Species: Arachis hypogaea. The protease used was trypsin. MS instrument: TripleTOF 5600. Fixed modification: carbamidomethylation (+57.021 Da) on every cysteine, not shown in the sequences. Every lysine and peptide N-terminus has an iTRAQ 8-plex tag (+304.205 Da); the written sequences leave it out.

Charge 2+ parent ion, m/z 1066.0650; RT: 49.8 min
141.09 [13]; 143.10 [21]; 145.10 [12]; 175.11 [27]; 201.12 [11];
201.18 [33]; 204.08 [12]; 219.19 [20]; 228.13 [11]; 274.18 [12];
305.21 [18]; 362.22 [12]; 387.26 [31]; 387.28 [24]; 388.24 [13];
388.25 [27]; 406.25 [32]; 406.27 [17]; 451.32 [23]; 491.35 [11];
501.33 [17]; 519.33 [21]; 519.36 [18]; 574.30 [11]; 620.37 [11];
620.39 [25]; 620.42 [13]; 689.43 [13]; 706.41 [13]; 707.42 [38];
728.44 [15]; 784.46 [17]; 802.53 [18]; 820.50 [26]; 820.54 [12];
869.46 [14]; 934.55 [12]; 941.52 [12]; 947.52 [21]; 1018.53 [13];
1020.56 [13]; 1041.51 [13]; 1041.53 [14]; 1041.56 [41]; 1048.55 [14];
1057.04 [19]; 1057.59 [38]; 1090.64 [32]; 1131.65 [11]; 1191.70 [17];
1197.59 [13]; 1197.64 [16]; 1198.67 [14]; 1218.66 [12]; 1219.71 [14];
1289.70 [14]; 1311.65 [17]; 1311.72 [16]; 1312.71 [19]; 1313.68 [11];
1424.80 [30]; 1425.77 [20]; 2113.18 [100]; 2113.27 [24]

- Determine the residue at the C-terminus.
  R (arginine).

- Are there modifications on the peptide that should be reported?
  None to report.

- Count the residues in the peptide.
  Number of residues: 17.

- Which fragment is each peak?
  y7 869.46 | y9 1041.53 | y11 1197.64 | y12 1311.65 | b3 620.39 | b4 707.42 | b5 820.50 | b6 934.55 | b8 1090.64 | b9 1191.70 | b11 1425.77 | b2-H2O 501.33 | b4-H2O 689.43 | a2 491.35 | precursor-NH3 2+ 1057.59

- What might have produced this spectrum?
  TLTSLNGVTAYGFDLVR
Match confidence: confident
Next best: n/a

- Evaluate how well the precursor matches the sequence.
  With a calculated m/z of 1066.0887, the error comes to -22.2 ppm.

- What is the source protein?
  5-methyltetrahydropteroyltriglutamate--homocysteine S-methyltransferase (Ahy_B06g084100, A0A444YR86), residues 291 to 307 (other genes whose proteins hold it: 1).